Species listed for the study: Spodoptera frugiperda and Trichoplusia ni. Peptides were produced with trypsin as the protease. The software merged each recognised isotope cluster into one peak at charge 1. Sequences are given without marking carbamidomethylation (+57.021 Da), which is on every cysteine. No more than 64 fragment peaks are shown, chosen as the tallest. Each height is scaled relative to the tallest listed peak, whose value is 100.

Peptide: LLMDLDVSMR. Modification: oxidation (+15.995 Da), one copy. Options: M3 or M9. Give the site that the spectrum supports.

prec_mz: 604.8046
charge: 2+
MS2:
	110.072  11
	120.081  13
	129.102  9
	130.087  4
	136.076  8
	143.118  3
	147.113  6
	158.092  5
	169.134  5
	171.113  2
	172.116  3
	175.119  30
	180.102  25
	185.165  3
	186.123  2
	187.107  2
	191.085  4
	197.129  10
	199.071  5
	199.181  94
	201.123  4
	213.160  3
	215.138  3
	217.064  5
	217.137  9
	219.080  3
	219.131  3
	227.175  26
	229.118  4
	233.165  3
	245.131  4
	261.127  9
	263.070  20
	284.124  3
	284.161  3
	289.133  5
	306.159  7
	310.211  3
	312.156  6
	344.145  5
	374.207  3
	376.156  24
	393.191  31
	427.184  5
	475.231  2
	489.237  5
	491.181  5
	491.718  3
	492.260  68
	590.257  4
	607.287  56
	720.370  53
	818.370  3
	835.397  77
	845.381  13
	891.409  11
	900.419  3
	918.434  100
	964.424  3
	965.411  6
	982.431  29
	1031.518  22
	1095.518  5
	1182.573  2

With the modification on M3 there is a fit to y_4 at 492.260, y_5 at 607.287 and y_7 at 835.397; with it on M9 there is not. Modification site M3, peptide LLM[+15.9949]DLDVSMR.

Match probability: 99%
Interpreted peaks: 158.092 [y_1-NH3] | 175.119 [y_1] | 187.107 [internal VS] | 191.085 [internal SM-CO] | 199.181 [a_2] | 201.123 [internal DL-CO] | 219.080 [internal SM] | 227.175 [b_2] | 229.118 [internal DL] | 261.127 [internal LM[+15.9949]] | 263.070 [internal M[+15.9949]D] | 289.133 [y_2-NH3] | 306.159 [y_2] | 310.211 [b_3-CH4SO] | 344.145 [internal DLD] | 374.207 [b_3] | 376.156 [internal LM[+15.9949]D] | 393.191 [y_3] | 475.231 [y_4-NH3] | 489.237 [b_4] | 491.181 [internal M[+15.9949]DLD] | 491.718 [y_8++] | 492.260 [y_4] | 590.257 [y_5-NH3] | 607.287 [y_5] | 720.370 [y_6] | 818.370 [y_7-NH3] | 835.397 [y_7] | 918.434 [y_8-CH4SO] | 964.424 [y_8-H2O] | 965.411 [y_8-NH3] | 982.431 [y_8] | 1031.518 [y_9-CH4SO] | 1095.518 [y_9]